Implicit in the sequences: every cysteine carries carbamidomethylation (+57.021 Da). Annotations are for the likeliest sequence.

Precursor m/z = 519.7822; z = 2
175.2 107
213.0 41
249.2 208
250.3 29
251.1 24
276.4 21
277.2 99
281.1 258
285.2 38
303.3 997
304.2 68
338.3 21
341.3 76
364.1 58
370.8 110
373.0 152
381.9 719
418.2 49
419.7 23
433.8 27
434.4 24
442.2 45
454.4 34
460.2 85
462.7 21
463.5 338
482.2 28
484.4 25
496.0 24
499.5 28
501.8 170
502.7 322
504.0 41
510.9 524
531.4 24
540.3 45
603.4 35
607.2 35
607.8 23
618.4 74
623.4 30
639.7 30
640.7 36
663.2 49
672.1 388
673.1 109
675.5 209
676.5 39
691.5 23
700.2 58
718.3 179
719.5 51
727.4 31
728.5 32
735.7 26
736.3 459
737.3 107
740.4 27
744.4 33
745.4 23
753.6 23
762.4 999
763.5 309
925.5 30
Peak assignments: {"762.4": "y7+", "303.3": "y2+", "381.9": "y7++", "510.9": "prec-H2O++", "736.3": "b7+", "463.5": "y8++", "763.5": "y7+ isotope", "675.5": "y6+", "249.2": "a2+", "718.3": "b7-H2O+", "373.0": "y7-H2O++", "175.2": "y1+", "737.3": "b7+ isotope", "277.2": "b2+", "618.4": "y5+", "364.1": "b3+", "719.5": "b7-H2O+ isotope", "418.2": "y3+", "676.5": "y6+ isotope", "285.2": "y2-H2O+", "603.4": "b6-H2O+", "744.4": "y7-H2O+", "925.5": "y8+"}
Interpretation: LYSGSLDKR
Match probability: 99%
Modifications: none
Precursor mass error: -0.7 ppm
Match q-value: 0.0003
Protein match: Allene oxide cyclase, chloroplastic (AOC, Q75KD7)
Location: 108-116
Protein's organism: Oryza sativa
Residues whose order the peaks leave open: S5-L6

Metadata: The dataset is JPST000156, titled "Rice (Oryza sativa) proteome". organism=Oryza sativa. Sample conditions: material: undifferentiated cultured cells; extract: tryptic digest. enzyme=trypsin. The measurements were made on LTQ Orbitrap. Fragment m/z values are accurate only to about 0.5.